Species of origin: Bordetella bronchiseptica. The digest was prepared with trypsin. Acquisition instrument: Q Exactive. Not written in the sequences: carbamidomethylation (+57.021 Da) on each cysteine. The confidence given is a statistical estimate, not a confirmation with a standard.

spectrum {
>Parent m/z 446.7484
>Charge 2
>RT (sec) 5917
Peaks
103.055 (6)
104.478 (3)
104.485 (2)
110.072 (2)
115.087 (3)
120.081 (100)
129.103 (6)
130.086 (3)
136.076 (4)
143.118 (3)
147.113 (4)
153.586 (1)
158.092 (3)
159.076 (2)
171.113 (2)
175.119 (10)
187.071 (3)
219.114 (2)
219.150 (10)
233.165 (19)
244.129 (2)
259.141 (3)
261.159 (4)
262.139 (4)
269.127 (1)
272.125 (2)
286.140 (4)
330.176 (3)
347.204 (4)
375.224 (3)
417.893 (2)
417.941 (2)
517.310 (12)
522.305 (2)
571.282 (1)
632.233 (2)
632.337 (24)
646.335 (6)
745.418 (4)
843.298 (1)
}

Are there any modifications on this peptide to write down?
None.

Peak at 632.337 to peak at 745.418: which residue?
gap=113.081; residue=leucine or isoleucine (L/I); residue mass=113.084

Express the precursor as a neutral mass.
From (m/z − 1.00728) × 2 we get 891.482 Da.

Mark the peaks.
y1 +R at 175.12, y3 +AT at 347.20, y5 +AV at 517.31, y6 +D at 632.34, y7 +L at 745.42, b2 +FL at 261.16, y1-NH3 at 158.09, y2-NH3 at 259.14, y3-NH3 at 330.18, a2 at 233.17, int AV-CO at 143.12, int DA-CO at 159.08, int AV at 171.11, int DA at 187.07, int DAV at 286.14, immonium F at 120.08

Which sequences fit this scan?
1. FLDAVATR: 0.99